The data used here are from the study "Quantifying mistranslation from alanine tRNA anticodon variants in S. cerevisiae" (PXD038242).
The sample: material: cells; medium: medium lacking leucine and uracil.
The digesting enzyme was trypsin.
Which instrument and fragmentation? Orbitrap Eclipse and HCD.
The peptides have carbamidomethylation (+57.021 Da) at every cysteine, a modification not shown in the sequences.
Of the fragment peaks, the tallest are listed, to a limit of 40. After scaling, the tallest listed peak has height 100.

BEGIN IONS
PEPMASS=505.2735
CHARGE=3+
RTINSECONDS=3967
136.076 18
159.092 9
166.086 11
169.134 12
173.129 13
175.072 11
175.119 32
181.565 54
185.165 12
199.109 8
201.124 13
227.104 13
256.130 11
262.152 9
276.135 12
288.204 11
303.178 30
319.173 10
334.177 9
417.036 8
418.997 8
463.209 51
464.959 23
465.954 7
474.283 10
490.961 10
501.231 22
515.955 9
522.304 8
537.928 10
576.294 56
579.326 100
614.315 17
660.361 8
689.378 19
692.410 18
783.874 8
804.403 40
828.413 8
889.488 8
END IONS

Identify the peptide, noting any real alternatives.
SSVYK[+42.0106]NTLGSFIR 0.99

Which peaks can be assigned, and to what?
y5 = 579.326, y1 = 175.119, imm. Y = 136.076, y6 = 692.410, b2 = 175.072, y2 = 288.204, b3-H2O = 256.130, y4 = 522.304, y8-H2O = 889.488

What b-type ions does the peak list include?
b2.

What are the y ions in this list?
y1, y2, y4, y5 and y6.